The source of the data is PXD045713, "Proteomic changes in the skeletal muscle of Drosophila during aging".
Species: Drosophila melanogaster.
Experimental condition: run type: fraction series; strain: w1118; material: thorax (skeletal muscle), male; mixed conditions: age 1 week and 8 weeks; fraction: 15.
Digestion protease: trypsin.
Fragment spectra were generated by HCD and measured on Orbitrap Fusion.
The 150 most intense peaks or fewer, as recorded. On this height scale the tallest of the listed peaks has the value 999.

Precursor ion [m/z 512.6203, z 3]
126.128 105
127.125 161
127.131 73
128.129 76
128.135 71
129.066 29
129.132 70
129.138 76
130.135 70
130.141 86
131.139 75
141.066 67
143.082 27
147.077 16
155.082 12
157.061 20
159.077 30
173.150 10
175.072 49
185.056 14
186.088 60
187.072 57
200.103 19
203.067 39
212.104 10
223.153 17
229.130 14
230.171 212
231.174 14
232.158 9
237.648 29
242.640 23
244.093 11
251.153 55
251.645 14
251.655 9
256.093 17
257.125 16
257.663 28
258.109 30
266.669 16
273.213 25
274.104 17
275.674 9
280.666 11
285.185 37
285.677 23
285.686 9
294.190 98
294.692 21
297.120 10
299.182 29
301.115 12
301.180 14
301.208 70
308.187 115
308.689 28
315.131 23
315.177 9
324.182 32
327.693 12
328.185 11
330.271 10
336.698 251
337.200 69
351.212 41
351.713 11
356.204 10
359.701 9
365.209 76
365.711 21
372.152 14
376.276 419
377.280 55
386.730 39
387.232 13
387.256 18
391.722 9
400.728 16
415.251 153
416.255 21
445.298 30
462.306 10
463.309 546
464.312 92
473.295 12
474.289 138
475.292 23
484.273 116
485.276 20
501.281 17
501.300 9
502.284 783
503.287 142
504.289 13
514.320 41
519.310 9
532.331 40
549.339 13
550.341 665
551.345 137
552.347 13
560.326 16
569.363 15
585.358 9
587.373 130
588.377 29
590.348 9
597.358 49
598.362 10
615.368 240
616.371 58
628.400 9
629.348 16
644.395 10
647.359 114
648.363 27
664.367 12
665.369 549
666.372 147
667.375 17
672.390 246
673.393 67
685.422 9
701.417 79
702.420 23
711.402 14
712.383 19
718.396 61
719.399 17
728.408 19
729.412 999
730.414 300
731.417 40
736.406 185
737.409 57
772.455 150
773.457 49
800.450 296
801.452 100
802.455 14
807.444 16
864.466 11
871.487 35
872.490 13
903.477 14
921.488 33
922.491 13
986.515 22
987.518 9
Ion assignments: y1 +K[TMT6plex] = 376.276, y2 +S = 463.309, y2^2 = 232.158, y3 +S = 550.341, y3^2 = 275.674, y4 +D = 665.369, y5 +A = 736.406, y6 +A = 807.444, y7 +G = 864.466, y8 +G = 921.488, b1 +[TMT6plex]-A = 301.208, b2 +N = 415.251, b3 +S = 502.284, b4 +L = 615.368, b5 +G = 672.390, b6 +G = 729.412, b7 +A = 800.450, b8 +A = 871.487, b9 +D = 986.515, y2-H2O = 445.298, y2-H2O^2 = 223.153, y3-H2O = 532.331, y3-H2O^2 = 266.669, y4-H2O = 647.359, y4-H2O^2 = 324.182, y5-H2O = 718.396, y5-H2O^2 = 359.701, y8-H2O = 903.477, b3-H2O = 484.273, b4-H2O = 597.358, b6-H2O = 711.402, b6-NH3 = 712.383, a1 = 273.213, a2 = 387.256, a3 = 474.289, a4 = 587.373, a5 = 644.395, a6 = 701.417, a7 = 772.455, int. GA = 129.066, int. AA = 143.082, int. SS-CO = 147.077, int. SS-H2O = 157.061, int. AD-CO = 159.077, int. SS = 175.072, int. DS-H2O = 185.056, int. GGA = 186.088, int. AD = 187.072, int. GAA = 200.103, int. DS = 203.067, int. ADS-H2O = 256.093, int. GGAA = 257.125, int. AAD = 258.109, int. ADS = 274.104, int. GAAD = 315.131, whole tag = 230.171, reporter ion = 126.128, reporter ion = 127.125, reporter ion = 127.131, reporter ion = 128.129, reporter ion = 128.135, reporter ion = 129.132, reporter ion = 129.138, reporter ion = 130.135, reporter ion = 130.141, reporter ion = 131.139, whole tag isotope = 231.174, y1 isotope = 377.280, b2 isotope = 416.255, y2 isotope = 464.312, a3 isotope = 475.292, b3-H2O isotope = 485.276, b3 isotope = 503.287, b3 2nd isotope = 504.289, y3 isotope = 551.345, y3 2nd isotope = 552.347, a4 isotope = 588.377, b4-H2O isotope = 598.362, b4 isotope = 616.371, y4-H2O isotope = 648.363, y4 isotope = 666.372, y4 2nd isotope = 667.375, b5 isotope = 673.393, a6 isotope = 702.420, y5-H2O isotope = 719.399, b6 isotope = 730.414, b6 2nd isotope = 731.417, y5 isotope = 737.409, a7 isotope = 773.457, b7 isotope = 801.452, b7 2nd isotope = 802.455, b8 isotope = 872.490, y8 isotope = 922.491, b9 isotope = 987.518
Possible identities:
* [TMT6plex]-ANSLGGAADSSK[TMT6plex], probability 99%
PTMs: a TMT 6/10/11-plex tag on the N-terminus and a TMT 6/10/11-plex tag on K12
Calculated mass: 1534.8357 Da
Intensity explained: 86%
Backbone bonds with an ion: 11 of 11
Protein: Short stop, isoform H (shot, A1Z9J3)
Residues: 5894-5905
Taxon: Drosophila melanogaster
Observed mass: 1534.839 Da
Order taken from the database: none